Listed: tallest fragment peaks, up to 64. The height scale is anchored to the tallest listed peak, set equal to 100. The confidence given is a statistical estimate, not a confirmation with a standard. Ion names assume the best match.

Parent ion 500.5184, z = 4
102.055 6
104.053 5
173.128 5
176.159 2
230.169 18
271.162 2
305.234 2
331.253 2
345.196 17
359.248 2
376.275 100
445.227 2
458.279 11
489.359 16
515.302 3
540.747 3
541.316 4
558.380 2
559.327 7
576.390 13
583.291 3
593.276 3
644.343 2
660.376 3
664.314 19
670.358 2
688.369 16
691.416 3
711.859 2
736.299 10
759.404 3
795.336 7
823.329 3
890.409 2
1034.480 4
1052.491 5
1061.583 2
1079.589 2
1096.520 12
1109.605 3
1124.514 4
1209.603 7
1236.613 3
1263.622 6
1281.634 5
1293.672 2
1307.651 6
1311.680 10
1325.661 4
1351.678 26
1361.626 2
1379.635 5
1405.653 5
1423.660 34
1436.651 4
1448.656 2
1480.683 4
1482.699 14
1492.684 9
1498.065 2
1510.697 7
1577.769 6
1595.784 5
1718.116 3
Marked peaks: none made
Rank 1: no confident match
Precursor neutral mass: 1998.044 Da

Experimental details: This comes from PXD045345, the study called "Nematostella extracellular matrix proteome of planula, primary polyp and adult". The sample was obtained from Nematostella vectensis. Sample details: material: decellularized mesoglea (extracellular matrix). Digestion was done with trypsin. MS/MS acquired on Q Exactive.